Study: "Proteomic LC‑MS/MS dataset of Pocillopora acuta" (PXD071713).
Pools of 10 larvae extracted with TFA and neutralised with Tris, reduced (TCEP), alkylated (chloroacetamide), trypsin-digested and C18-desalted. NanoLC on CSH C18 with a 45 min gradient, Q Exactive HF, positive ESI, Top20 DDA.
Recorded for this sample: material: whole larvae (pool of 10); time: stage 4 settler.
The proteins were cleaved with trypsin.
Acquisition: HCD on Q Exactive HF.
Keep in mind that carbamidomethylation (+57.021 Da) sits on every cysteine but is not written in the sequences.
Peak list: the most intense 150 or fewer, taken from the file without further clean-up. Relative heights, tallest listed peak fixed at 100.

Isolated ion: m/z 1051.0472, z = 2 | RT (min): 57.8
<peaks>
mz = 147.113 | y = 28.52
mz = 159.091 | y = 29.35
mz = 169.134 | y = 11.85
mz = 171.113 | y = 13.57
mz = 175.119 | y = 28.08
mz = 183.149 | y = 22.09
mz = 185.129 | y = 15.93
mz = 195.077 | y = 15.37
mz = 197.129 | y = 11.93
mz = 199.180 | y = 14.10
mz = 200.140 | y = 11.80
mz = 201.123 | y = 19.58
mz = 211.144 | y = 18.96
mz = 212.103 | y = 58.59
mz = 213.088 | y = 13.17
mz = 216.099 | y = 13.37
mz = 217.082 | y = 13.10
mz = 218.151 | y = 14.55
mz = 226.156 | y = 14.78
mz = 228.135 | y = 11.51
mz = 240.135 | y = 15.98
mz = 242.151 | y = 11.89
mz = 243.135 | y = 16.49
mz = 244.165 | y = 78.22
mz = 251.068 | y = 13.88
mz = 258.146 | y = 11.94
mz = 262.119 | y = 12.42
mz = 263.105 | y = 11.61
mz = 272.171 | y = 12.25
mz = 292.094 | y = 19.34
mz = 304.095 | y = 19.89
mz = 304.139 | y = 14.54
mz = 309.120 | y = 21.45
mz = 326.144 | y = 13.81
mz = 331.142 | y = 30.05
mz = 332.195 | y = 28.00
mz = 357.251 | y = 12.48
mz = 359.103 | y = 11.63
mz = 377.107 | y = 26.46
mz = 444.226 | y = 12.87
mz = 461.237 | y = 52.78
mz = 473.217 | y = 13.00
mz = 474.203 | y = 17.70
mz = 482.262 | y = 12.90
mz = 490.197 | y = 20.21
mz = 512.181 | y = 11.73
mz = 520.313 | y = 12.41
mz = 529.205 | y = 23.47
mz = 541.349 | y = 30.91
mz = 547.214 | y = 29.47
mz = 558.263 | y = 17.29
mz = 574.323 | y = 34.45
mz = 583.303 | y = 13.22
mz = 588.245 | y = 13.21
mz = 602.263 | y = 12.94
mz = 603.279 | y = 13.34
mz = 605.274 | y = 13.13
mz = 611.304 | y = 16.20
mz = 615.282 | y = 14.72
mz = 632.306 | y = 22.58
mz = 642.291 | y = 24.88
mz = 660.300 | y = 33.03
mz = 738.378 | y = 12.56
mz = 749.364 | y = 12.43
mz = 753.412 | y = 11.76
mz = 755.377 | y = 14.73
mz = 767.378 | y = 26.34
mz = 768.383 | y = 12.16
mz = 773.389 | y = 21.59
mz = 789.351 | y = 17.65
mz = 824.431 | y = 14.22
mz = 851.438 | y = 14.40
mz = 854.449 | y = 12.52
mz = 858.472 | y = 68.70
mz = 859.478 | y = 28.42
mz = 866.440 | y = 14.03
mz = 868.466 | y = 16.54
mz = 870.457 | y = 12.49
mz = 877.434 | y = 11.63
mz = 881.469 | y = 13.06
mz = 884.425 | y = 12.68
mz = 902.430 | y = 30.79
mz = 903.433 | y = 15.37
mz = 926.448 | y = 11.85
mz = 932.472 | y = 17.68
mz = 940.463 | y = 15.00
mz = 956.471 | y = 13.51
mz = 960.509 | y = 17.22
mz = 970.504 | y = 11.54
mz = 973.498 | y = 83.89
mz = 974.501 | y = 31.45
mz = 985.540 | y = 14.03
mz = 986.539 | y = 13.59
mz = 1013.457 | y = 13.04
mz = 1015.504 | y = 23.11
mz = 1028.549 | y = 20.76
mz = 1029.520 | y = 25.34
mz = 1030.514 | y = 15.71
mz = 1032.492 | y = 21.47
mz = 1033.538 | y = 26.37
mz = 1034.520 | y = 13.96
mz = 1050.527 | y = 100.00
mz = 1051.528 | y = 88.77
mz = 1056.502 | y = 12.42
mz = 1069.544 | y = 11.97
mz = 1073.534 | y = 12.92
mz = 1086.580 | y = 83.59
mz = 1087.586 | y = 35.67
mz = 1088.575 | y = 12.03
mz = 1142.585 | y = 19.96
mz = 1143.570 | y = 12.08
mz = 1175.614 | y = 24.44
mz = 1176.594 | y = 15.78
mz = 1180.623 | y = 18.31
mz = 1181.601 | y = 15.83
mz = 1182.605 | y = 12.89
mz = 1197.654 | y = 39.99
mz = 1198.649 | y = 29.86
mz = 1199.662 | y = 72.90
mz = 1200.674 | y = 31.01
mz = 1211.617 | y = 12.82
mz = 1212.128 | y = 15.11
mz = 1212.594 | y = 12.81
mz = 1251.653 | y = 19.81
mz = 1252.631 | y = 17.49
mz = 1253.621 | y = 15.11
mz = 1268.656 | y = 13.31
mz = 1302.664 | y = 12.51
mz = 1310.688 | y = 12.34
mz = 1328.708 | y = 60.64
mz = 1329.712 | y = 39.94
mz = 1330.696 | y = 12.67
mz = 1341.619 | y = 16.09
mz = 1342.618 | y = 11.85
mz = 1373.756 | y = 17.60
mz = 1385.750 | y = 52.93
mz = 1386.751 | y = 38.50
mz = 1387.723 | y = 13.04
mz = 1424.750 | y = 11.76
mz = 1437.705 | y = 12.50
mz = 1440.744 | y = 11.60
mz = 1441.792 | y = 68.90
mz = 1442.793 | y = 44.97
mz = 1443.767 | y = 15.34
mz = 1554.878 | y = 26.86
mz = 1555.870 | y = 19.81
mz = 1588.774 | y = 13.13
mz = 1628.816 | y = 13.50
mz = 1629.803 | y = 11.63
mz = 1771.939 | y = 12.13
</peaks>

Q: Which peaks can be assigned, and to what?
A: y1+ = 147.113, b2+ = 171.113, y2-H2O+ = 200.140, y2-NH3+ = 201.123, y2+ = 218.151, b3+ = 331.142, y3+ = 332.195, y4+ = 461.237, internal ICSE = 490.197, b5-H2O+ = 529.205, b5+ = 547.214, y5+ = 574.323, a6+ = 632.306, b6-H2O+ = 642.291, b6+ = 660.300, b7-H2O+ = 755.377, b7+ = 773.389, y8+ = 858.472, y8+ 13C = 859.478, b8-H2O+ = 884.425, b8+ = 902.430, b8+ 13C = 903.433, y9-NH3+ = 956.471, y9+ = 973.498, y9+ 13C = 974.501, b9+ = 1015.504, y10-NH3+ = 1069.544, y10+ = 1086.580, y10+ 13C = 1087.586, y11+ = 1199.662, y11+ 13C = 1200.674, y12-H2O+ = 1310.688, y12+ = 1328.708, y12+ 13C = 1329.712, y13-NH3+ = 1424.750, y13+ = 1441.792, y13+ 13C = 1442.793, y14+ = 1554.878, y14+ 13C = 1555.870

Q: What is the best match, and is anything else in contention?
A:
1) GICSEILELLDGNLIENAK, near certain